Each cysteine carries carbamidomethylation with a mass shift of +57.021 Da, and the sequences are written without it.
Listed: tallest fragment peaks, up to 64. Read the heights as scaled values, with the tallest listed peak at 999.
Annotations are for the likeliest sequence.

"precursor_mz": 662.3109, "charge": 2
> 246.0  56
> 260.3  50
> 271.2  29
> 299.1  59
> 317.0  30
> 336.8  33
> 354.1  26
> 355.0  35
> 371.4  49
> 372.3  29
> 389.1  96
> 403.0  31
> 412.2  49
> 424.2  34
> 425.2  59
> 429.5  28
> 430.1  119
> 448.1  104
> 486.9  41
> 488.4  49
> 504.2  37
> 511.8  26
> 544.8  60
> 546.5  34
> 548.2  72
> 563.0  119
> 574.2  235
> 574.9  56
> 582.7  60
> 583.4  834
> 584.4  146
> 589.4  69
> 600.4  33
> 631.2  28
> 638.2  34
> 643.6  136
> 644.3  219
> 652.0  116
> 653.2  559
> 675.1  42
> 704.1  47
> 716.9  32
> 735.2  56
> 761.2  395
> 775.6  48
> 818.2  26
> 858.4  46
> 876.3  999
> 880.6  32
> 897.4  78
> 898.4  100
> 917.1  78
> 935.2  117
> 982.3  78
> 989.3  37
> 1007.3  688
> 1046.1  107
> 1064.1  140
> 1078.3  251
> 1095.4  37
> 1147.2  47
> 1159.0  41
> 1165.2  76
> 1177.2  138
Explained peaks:
389.1	y3
761.2	y7
876.3	y8
1007.3	y9
1078.3	y10
583.4	y11(2+)
246.0	b3
317.0	b4
448.1	b5
563.0	b6
735.2	b8
935.2	b10
1064.1	b11
1177.2	b12
989.3	y9-H2O
574.2	y11-H2O(2+)
299.1	b4-H2O
818.2	b9-H2O
917.1	b10-H2O
1046.1	b11-H2O
653.2	parent-H2O(2+)
Putative IDs: {"TGSAMDGDTVELK": "99%"}
Chemical formula: C53H90N14O23S
Monoisotopic mass: 1322.6024 Da
Precursor mass error: +3.7 ppm
Cleavages seen: 9 of 12
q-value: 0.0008
From protein: Ribonuclease R (rnr, A0A2T5IN73)
Location: 103-115
Taxon: Trichococcus patagoniensis
Neutral mass: 1322.607 Da

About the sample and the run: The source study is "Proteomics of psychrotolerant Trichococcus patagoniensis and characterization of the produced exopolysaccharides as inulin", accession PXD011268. The sample was obtained from Trichococcus patagoniensis. The sample: strain: DSM 18806T; material: cells; treatment: growth at 0 °C; extract: French press lysate, in-gel tryptic digest; fraction: gel slice a. The protease here was trypsin. Fragment spectra were generated by CID and measured on LTQ Orbitrap. Fragments were measured at unit resolution, so match them within 0.5 m/z.